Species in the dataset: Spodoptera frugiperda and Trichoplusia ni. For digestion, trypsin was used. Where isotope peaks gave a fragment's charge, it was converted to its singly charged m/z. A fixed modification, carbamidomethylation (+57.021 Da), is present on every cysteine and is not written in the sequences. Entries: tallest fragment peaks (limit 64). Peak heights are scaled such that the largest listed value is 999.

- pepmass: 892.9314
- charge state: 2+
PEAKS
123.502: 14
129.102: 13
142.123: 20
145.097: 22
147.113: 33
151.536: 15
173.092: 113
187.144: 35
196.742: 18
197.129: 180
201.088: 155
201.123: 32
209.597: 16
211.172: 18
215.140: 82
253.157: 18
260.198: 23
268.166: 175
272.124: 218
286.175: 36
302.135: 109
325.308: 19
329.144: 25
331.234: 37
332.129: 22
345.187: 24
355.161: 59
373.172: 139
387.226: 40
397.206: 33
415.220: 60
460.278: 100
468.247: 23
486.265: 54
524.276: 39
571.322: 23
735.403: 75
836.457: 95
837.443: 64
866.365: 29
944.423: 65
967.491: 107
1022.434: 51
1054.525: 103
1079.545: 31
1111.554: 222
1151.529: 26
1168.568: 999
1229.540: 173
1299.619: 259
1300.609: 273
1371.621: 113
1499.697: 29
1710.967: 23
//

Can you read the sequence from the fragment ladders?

The neutral mass calculated from the precursor m/z 892.9314 and charge 2+ is 1783.848 Da.

y ions: C-terminus first, starting mass water plus a proton (19.018):
y1 147.113: +128.095 = K
y2 260.198: +113.085 = L/I
y3 331.234: +71.036 = A
y4 460.278: +129.044 = E
y6 735.403: +275.125 = a gap that fits F + Q, or K + M(+15.99) (order open)
y7 836.457: +101.054 = T
y8 967.491: +131.034 = M
y9 1054.525: +87.034 = S
y10 1111.554: +57.029 = G
y11 1168.568: +57.014 = G
y12 1299.619: +131.051 = M
y14 1499.697: +200.078 = a gap that fits A + E (order open)
What is left from the last y ion to MH+: 285.16 = a gap that fits E + R, or V + W (order open)

b ions in order from the N-terminus, measured from a proton (1.007):
b2 215.140: +214.133 = a gap that fits L/I + T (order open)
b3 286.175: +71.035 = A
b4 415.220: +129.045 = E
b5 486.265: +71.045 = A

The steps fix [214.133]AEAMGGSMT[275.125]EALK, where a mass stands for residues that they leave open. I and L are not distinguished.

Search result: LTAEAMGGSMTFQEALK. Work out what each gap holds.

The gap of 214.133 is LT, calculated 214.132.
The gap of 275.125 is FQ, calculated 275.127.
Total: 1783.848 Da calculated, 1783.848 Da from the precursor.

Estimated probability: 99%
Annotation:
147.113	y1 +K
260.198	y2 +L
331.234	y3 +A
460.278	y4 +E
735.403	y6 +FQ
836.457	y7 +T
967.491	y8 +M
1054.525	y9 +S
1111.554	y10 +G
1168.568	y11 +G
1299.619	y12 +M
1499.697	y14 +EA
215.140	b2 +LT
286.175	b3 +A
415.220	b4 +E
486.265	b5 +A
129.102	y1-H2O
1151.529	y11-NH3
197.129	b2-H2O
268.166	b3-H2O
397.206	b4-H2O
468.247	b5-H2O
187.144	a2
387.226	a4
145.097	int. TA-CO
173.092	int. TA
201.088	int. AE
272.124	int. AEA
302.135	int. TAE
329.144	int. QEA
332.129	int. EAM
373.172	int. TAEA